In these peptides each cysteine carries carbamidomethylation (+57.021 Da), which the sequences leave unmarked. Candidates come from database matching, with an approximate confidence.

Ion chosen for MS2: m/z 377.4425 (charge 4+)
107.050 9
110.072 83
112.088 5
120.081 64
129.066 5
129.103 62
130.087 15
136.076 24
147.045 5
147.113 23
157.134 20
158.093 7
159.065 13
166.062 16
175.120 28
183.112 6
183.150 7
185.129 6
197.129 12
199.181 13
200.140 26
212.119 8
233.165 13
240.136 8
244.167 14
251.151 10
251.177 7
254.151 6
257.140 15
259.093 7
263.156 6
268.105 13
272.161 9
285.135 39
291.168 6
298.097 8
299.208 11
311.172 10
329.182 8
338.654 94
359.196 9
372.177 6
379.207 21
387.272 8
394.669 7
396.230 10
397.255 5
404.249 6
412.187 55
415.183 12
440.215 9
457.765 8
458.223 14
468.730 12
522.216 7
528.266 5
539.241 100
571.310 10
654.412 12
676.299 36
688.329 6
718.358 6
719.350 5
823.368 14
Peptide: AKEELIFHCGFR
Confidence in the match: high, 99%
Modified residues: only the fixed ones
Chemical formula: C68H103N19O18S
Theoretical neutral mass: 1505.7449 Da
Bond coverage: 10 of 11
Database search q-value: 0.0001
Protein match: Pre-rRNA-processing protein TSR1 homolog (TSR1, Q2NL82)
Taxon: Homo sapiens
Observed mass: 1505.741 Da
Ions assigned:
ion	m/z
y1	175.12
y3	379.21
y4	539.24
y5	676.30
y5(2+)	338.65
y6	823.37
y6(2+)	412.19
y7(2+)	468.73
y11(2+)	718.36
b2	200.14
b3	329.18
b4	458.22
b5	571.31
y1-NH3	158.09
y4-NH3	522.22
b2-NH3	183.11
b3-H2O	311.17
b4-H2O	440.22
int(FH-CO)	257.14
int(EE)	259.09
int(FH)	285.14
int(HC)	298.10
int(EEL)	372.18
imm(H)	110.07
imm(R-NH3)	112.09
imm(F)	120.08

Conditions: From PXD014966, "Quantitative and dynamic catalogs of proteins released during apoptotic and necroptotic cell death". Sampled organism(s): Homo sapiens. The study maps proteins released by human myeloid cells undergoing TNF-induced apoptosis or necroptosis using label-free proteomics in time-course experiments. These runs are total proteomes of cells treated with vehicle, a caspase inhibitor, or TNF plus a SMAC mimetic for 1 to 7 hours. The sample: time: 7 h; method: label-free. The peptides result from digestion with trypsin. Fragmentation by HCD.